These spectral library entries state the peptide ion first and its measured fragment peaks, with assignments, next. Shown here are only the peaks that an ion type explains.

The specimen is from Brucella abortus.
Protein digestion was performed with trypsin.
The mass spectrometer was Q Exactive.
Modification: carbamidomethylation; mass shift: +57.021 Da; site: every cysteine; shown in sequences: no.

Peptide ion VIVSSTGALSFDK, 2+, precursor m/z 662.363
147.114 ... 178 y1+
159.113 ... 308 internal VS-CO
185.165 ... 9999 a2+
187.108 ... 893 internal VS
213.160 ... 6596 b2+
262.142 ... 484 y2+
312.229 ... 652 b3+
317.147 ... 193 internal STGA
409.210 ... 870 y3+
496.240 ... 2298 y4+
609.326 ... 954 y5+
680.365 ... 537 y6+
737.382 ... 1512 y7+
838.430 ... 1399 y8+
925.466 ... 2206 y9+
994.484 ... 314 y10-H2O+
1012.495 ... 5952 y10+
1093.560 ... 515 y11-H2O+
1111.565 ... 6684 y11+
1224.658 ... 168 y12+
Reliability: almost certain

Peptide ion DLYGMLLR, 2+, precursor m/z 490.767
136.075 ... 7538 Imm-Y
158.093 ... 214 y1-NH3+
175.119 ... 2398 y1+
199.181 ... 229 internal LL-CO
201.124 ... 9999 a2+
221.093 ... 247 internal YG
227.176 ... 398 internal LL
229.118 ... 1269 b2+
271.177 ... 777 y2-NH3+
288.203 ... 340 y2+
302.154 ... 312 internal GML
352.133 ... 343 internal YGM
401.289 ... 876 y3+
532.329 ... 1291 y4+
589.351 ... 8393 y5+
752.415 ... 8236 y6+
Reliability: almost certain

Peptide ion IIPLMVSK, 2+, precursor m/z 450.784
129.102 ... 795 y1-H2O+
130.087 ... 650 y1-NH3+
147.113 ... 455 y1+
183.150 ... 2763 internal IP-CO
199.181 ... 9018 a2+
211.145 ... 4719 internal IP
216.134 ... 370 y2-H2O+
227.175 ... 1149 b2+
234.146 ... 2385 y2+
333.214 ... 2157 y3+
337.699 ... 3506 y6++
342.186 ... 5234 internal PLM
441.252 ... 1723 internal PLMV
464.254 ... 3808 y4+
528.285 ... 806 internal PLMVS
577.340 ... 2347 y5+
674.392 ... 9999 y6+
Reliability: almost certain

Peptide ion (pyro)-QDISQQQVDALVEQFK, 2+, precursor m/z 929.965
147.114 ... 1171 y1+
216.099 ... 4292 internal SQ
257.125 ... 2888 internal QQ
294.183 ... 2702 y2+
312.157 ... 2900 a3+
340.152 ... 3615 b3+
344.159 ... 1351 internal SQQ
357.179 ... 922 internal VEQ
404.230 ... 962 y3-H2O+
405.214 ... 991 y3-NH3+
409.174 ... 1225 b4-H2O+
422.241 ... 3210 y3+
427.185 ... 2788 b4+
472.216 ... 1214 internal SQQQ
533.274 ... 1699 y4-H2O+
537.233 ... 2707 b5-H2O+
551.287 ... 6508 y4+
650.350 ... 5927 y5+
683.300 ... 2544 b6+
763.433 ... 4025 y6+
811.354 ... 3545 b7+
834.474 ... 3840 y7+
910.424 ... 870 b8+
949.499 ... 9999 y8+
1048.576 ... 6782 y9+
1159.604 ... 2417 y10-NH3+
1176.629 ... 5082 y10+
1287.664 ... 3105 y11-NH3+
1304.673 ... 4128 y11+
Reliability: almost certain